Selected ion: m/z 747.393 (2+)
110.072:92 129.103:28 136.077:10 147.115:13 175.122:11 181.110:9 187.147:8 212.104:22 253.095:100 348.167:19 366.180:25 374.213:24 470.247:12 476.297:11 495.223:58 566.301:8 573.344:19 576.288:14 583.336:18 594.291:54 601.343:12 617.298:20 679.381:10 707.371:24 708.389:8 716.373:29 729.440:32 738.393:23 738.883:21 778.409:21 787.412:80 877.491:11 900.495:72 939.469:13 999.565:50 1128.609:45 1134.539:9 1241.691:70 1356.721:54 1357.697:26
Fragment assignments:
| m/z | ion |
|---|---|
| 110.072 | imm H |
| 175.122 | y1 |
| 253.095 | b2 |
| 348.167 | b3-H2O |
| 366.180 | b3 |
| 374.213 | y4 |
| 495.223 | b4 |
| 566.301 | a5 |
| 594.291 | b5 |
| 617.298 | y6 |
| 679.381 | a6 |
| 707.371 | b6 |
| 716.373 | y7 |
| 738.393 | prec-H2O++ |
| 738.883 | prec-NH3++ |
| 778.409 | b7 |
| 787.412 | y8 |
| 877.491 | b8 |
| 900.495 | y9 |
| 999.565 | y10 |
| 1128.609 | y11 |
| 1241.691 | y12 |
| 1356.721 | y13 |
Top hit: HDLEVIAVQDAAGR (prob. 0.99)
Mods: none; Formula: C63H104N20O22; Protein match: Valine--tRNA ligase (valS, A0A4P6HFE9); Observed mass: 1492.771 Da

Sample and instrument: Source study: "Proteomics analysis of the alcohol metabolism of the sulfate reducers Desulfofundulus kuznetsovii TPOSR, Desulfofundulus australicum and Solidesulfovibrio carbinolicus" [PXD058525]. Label-free proteomics of sulfate-reducing bacteria grown on different alcohols as electron donors, with lactate as a non-alcohol control, to identify the alcohol dehydrogenases and aldehyde oxidoreductases used. Desulfofundulus kuznetsovii TPOSR was grown on methanol, ethanol, propanediols, butanol, pentanol and heptanol, with and without cobalt and vitamin B12. Desulfofundulus australicum and Solidesulfovibrio carbinolicus were grown on methanol, ethanol and lactate, in biological triplicates. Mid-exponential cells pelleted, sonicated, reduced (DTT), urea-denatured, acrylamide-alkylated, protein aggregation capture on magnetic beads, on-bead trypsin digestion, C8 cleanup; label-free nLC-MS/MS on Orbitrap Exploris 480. The proteins had been digested by trypsin. Fragmentation was carried out by HCD, with Orbitrap Exploris 480 as the instrument.